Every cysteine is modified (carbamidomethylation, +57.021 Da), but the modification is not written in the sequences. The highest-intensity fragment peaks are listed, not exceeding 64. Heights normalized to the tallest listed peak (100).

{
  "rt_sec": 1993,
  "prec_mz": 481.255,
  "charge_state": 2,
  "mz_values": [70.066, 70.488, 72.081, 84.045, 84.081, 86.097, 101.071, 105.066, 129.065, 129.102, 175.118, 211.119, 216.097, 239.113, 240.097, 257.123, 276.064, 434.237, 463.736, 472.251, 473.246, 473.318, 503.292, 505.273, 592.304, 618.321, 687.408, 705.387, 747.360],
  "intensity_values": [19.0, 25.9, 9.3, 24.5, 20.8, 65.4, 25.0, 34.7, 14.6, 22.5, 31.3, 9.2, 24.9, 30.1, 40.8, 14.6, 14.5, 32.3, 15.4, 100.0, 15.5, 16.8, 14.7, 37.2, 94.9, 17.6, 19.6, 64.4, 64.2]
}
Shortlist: {"QQLSAATSR": "99%"}
Modifications: none
Theoretical neutral mass: 960.4989 Da
Matched intensity: 61%
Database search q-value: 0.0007
Taxon: Homo sapiens
Precursor neutral mass: 960.495 Da
Residues whose order the peaks leave open: A6-S8
What each peak is: 175.118 y1; 434.237 y4; 505.273 y5; 592.304 y6; 705.387 y7; 257.123 b2; 239.113 b2-H2O; 240.097 b2-NH3; 101.071 a1; 472.251 precursor-H2O++; 84.045 imm(Q-NH3); 86.097 imm(L/I)

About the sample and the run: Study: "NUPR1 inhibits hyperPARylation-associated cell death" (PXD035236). Organism of origin: Homo sapiens. Recorded for this sample: strain: MiaPaCa-2; material: cell lysate immunoprecipitate; genotype: GFP-NUPR1 overexpression; treatment: control (complete DMEM); time: 24 h; extract: anti-GFP immunoprecipitation (GFP-Trap). The proteins had been digested by trypsin. The peptide ions were fragmented by HCD; the mass spectrometer was Q Exactive Plus.